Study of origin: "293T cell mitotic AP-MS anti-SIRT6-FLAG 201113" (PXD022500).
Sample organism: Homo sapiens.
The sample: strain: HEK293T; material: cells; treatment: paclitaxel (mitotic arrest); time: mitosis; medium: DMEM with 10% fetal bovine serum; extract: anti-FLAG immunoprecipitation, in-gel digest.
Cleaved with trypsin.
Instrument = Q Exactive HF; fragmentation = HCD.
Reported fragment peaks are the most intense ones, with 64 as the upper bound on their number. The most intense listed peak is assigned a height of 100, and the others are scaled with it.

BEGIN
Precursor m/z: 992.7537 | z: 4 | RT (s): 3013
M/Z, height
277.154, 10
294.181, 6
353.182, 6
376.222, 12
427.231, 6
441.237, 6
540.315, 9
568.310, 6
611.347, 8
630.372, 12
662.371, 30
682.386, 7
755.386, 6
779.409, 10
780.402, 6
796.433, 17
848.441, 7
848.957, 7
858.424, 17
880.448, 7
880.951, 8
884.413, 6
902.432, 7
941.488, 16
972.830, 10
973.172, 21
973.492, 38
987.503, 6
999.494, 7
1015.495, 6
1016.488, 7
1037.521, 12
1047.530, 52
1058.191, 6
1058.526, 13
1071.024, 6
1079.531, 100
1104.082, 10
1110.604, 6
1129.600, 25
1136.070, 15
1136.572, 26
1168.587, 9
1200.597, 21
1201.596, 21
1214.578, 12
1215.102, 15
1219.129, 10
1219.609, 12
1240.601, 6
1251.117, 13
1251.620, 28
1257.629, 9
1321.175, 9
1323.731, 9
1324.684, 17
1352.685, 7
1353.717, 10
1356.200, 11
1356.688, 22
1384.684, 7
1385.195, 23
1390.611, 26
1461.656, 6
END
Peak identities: 353.182 b3-NH3, 427.231 b4, 441.237 internal-PLTE, 540.315 b5, 611.347 b6, 630.372 y12-CH4SO^2, 662.371 y12^2, 682.386 b7, 779.409 b8-NH3, 796.433 b8, 880.448 y16^2, 880.951 y16^2 isotope, 941.488 y17-CH4SO^2, 973.492 y17^2, 1047.530 y19-CH4SO^2, 1058.191 y29^3, 1058.526 y29^3 isotope, 1071.024 y19-NH3^2, 1079.531 y19^2, 1110.604 y10, 1136.070 y20^2, 1136.572 y20^2 isotope, 1200.597 b12, 1201.596 b12 isotope, 1240.601 b13-NH3, 1251.117 y22^2, 1251.620 y22^2 isotope, 1257.629 b13, 1323.731 y12, 1356.200 y24^2, 1384.684 y25^2, 1385.195 y25^2 isotope
Ranking:
- LQQGLAANPSGYGPLTELPDWSYADGRPAPPM[+15.9949]KGQLR - 90%
Calculated monoisotopic mass: 3966.9687 Da; Precursor error: +4.3 ppm; Intensity explained: 61%; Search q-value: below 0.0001; From protein: Large ribosomal subunit protein mL52 (MRPL52, Q86TS9); Residues: 29-65; Stretches of unproven order: L1-G4, P9-Y12, P14-L15, T16-E17, P19-D20, S22-D25, G26-R27, P28-R37